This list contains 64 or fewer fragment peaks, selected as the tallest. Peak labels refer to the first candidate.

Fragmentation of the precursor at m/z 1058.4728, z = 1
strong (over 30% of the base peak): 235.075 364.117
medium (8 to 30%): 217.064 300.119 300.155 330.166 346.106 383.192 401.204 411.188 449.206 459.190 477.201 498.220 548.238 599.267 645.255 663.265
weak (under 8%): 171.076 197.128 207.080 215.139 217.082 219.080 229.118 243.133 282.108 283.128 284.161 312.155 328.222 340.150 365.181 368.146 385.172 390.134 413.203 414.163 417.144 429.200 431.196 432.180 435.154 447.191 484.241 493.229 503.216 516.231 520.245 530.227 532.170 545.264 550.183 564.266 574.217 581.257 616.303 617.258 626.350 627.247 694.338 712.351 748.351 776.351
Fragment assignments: [(283.13, "y2 +TY"), (235.08, "b2 +M[+15.9949]S"), (364.12, "b3 +E"), (477.20, "b4 +I"), (548.24, "b5 +A"), (663.27, "b6 +D"), (776.35, "b7 +L"), (493.23, "y4-H2O"), (564.27, "y5-H2O"), (171.08, "b2-CH4SO"), (300.12, "b3-CH4SO"), (413.20, "b4-CH4SO"), (459.19, "b4-H2O"), (484.24, "b5-CH4SO"), (530.23, "b5-H2O"), (599.27, "b6-CH4SO"), (645.26, "b6-H2O"), (712.35, "b7-CH4SO"), (207.08, "a2"), (449.21, "a4"), (520.25, "a5"), (748.35, "a7"), (197.13, "int(LT-H2O)"), (215.14, "int(LT)"), (217.08, "int(SE)"), (229.12, "int(DL)"), (243.13, "int(EI)"), (300.16, "int(IAD)"), (312.16, "int(SEI-H2O)"), (330.17, "int(SEI)"), (401.20, "int(SEIA)"), (429.20, "int(EIAD)")]
Putative IDs:
- M[+15.9949]SEIADLTY	99%
Mods: oxidation on M1 | Precursor error: +1.6 ppm | Bond coverage: 6 of 8 | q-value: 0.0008 | Protein: Epsin-1 (EPN1, Q9Y6I3) | Location: 40-48 | Species: Homo sapiens | Measured neutral mass: 1057.466 Da | Order not shown by the fragments: M1-S2, T8-Y9

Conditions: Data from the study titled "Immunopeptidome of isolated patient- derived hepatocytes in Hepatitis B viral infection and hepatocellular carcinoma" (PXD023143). The specimen is from Homo sapiens. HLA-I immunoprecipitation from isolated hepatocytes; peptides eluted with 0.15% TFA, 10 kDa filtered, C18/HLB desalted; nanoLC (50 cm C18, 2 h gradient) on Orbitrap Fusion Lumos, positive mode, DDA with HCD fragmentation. The sample: extract: HLA-I bound peptides (immunoprecipitation). The peptides were not produced by a protease digestion step. Tandem mass spectra were obtained on Orbitrap Fusion Lumos by means of HCD fragmentation.